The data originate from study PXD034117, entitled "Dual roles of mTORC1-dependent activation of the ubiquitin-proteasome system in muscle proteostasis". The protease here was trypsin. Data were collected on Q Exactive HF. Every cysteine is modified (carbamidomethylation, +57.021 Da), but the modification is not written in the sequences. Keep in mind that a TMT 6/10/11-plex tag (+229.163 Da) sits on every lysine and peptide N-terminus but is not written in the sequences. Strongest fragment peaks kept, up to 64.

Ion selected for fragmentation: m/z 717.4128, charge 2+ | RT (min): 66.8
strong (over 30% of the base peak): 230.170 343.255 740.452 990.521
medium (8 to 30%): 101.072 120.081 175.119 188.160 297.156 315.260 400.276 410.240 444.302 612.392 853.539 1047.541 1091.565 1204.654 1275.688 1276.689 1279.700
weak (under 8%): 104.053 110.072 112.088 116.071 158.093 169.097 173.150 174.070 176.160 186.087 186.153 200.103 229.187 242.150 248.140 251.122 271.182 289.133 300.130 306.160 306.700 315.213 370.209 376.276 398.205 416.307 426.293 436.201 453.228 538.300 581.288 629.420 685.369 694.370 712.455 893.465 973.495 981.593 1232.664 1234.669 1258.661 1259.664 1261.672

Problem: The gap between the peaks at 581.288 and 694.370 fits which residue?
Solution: The peaks are 113.082 apart, matching leucine or isoleucine (L/I) with residue mass 113.084.

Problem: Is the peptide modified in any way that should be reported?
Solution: No modifications to list.

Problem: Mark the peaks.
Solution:
175.12: y1 +R
306.16: y2 +M
453.23: y3 +F
581.29: y4 +Q
694.37: y5 +L
893.47: y7 +AQ
990.52: y8 +P
1091.57: y9 +T
343.26: b1 +L
444.30: b2 +T
612.39: b4 +PA
740.45: b5 +Q
853.54: b6 +L
981.59: b7 +Q
158.09: y1-17
289.13: y2-17
436.20: y3-17
973.50: y8-17
426.29: b2-18
315.26: a1
416.31: a2
712.46: a5
169.10: internal PA
200.10: internal AQ
242.15: internal QL
297.16: internal PAQ
370.21: internal QLQ
398.21: internal TPAQ
410.24: internal PAQL
538.30: internal PAQLQ
685.37: internal PAQLQF
101.07: imm(Q)
104.05: imm(M)
112.09: imm(R-17)
120.08: imm(F)
230.17: whole tag

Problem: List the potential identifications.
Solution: LTPAQLQFMR
Estimated probability: 99%

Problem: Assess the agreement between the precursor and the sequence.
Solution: Compared with the calculated m/z (717.4104), the error amounts to +3.3 ppm.